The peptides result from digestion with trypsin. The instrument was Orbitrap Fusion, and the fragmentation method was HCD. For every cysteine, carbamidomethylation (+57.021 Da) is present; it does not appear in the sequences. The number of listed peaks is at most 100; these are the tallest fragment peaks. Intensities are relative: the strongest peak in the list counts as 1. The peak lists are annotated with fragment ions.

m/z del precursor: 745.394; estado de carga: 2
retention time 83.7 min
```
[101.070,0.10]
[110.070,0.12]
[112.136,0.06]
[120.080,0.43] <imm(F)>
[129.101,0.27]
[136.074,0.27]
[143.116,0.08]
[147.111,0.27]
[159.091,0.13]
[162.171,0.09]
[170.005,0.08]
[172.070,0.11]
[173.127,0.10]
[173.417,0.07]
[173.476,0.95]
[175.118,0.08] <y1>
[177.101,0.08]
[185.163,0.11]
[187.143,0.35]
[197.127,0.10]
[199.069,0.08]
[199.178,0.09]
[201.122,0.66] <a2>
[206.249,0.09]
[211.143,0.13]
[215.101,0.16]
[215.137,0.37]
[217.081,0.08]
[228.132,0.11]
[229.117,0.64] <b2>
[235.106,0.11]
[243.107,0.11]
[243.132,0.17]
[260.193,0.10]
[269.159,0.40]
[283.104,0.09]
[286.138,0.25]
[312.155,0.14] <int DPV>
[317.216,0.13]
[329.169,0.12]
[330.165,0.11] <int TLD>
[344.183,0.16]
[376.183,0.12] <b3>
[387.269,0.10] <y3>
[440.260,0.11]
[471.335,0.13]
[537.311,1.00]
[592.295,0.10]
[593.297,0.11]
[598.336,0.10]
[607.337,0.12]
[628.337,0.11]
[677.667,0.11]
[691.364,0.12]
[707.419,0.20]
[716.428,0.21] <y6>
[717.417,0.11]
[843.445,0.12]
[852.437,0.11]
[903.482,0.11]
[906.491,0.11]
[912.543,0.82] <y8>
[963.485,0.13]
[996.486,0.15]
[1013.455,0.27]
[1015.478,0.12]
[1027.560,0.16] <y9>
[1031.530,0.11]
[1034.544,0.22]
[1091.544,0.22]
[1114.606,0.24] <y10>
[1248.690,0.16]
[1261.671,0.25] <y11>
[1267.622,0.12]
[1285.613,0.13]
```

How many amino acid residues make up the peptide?
13 amino acid residues.

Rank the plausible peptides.
#1 VEFSDPVTLDLVR - 90%